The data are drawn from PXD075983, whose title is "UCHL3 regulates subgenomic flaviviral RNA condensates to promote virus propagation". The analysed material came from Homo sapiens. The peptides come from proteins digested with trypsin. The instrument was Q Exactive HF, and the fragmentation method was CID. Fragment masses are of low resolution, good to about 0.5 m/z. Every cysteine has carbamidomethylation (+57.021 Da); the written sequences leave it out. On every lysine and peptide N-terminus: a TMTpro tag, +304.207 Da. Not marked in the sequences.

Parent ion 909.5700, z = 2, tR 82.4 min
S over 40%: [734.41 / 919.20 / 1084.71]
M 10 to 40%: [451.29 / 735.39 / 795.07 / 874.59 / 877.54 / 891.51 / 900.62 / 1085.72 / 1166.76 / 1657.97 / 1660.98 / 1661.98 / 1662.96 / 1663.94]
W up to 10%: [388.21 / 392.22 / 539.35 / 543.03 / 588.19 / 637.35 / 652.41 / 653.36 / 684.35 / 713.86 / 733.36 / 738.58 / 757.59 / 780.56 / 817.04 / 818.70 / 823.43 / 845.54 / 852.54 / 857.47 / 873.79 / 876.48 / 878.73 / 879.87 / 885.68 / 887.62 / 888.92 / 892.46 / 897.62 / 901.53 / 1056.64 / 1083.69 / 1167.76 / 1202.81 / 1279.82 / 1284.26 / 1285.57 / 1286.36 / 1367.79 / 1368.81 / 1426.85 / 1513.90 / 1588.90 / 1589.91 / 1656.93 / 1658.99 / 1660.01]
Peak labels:
451.29 → y1 +K
637.35 → y3 +GE
734.41 → y4 +P
1166.76 → y5 +K
1279.82 → y6 +L
1426.85 → y7 +F
713.86 → y7^2
392.22 → b1 +S
539.35 → b2 +F
652.41 → b3 +L
1084.71 → b4 +K
1367.79 → b7 +PGE
1056.64 → a4
900.62 → precursor-H2O^2
653.36 → b3 13C
735.39 → y4 13C
1085.72 → b4 13C
1167.76 → y5 13C
1368.81 → b7 13C
Proposed sequence: SFLKPGEK [almost certain, 99%]
PTMs: only the fixed ones
Calculated mass: 1817.1233 Da
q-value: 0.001
Protein: Paraspeckle component 1 (PSPC1, Q8WXF1)
Position in protein: 69-76
Residues whose order the peaks leave open: G6-E7